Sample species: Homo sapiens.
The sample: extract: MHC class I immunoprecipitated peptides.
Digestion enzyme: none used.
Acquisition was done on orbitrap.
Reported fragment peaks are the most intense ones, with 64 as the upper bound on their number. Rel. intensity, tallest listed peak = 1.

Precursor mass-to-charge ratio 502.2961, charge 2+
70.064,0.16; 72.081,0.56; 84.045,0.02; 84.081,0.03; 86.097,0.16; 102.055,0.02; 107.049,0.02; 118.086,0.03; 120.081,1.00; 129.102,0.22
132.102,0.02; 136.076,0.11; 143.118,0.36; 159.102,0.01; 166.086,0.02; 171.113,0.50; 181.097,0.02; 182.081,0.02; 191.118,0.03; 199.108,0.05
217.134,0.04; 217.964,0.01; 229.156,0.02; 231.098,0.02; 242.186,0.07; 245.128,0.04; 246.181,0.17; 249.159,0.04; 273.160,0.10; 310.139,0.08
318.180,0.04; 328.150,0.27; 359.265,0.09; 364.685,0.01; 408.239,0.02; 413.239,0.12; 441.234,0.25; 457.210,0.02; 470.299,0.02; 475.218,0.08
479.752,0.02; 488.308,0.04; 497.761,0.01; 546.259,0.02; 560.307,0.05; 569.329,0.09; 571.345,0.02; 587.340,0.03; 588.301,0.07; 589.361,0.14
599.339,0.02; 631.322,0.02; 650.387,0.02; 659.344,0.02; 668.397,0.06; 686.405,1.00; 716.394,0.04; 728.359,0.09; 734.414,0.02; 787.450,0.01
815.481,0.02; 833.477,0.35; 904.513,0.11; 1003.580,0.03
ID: VAFPTEIKV [99%]
Theoretical neutral mass: 1002.5750 Da
Precursor error: +2.7 ppm
Backbone bonds with an ion: 8 of 8
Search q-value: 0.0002
From protein: UPF0415 protein C7orf25 (C7orf25, Q9BPX7)
Precursor neutral mass: 1002.578 Da
Order not fixed by the main ion series: none
Fragment assignments: 120.081 -> F immonium, 686.405 -> y6, 72.081 -> V immonium, 171.113 -> b2, 143.118 -> a2, 833.477 -> y7, 328.150 -> int. PTE, 441.234 -> int. PTEI, 246.181 -> y2, 86.097 -> L/I immonium, 70.064 -> P immonium, 589.361 -> y5, 904.513 -> y8, 359.265 -> y3, 569.329 -> int. PTEIK, 475.218 -> int. FPTE, 310.139 -> int. PTE-H2O, 242.186 -> int. IK, 668.397 -> y6-H2O, 199.108 -> int. PT, 217.134 -> int. FP-CO, 245.128 -> int. FP, 488.308 -> y4, 318.180 -> b3, 118.086 -> y1, 84.081 -> K-NH3 immonium, 1003.580 -> prec, 571.345 -> y5-H2O, 229.156 -> y2-NH3, 181.097 -> int. PT-H2O, 84.045 -> E-H2O immonium, 102.055 -> E immonium, 470.299 -> y4-H2O, 231.098 -> int. TE, 408.239 -> y7-H2O²⁺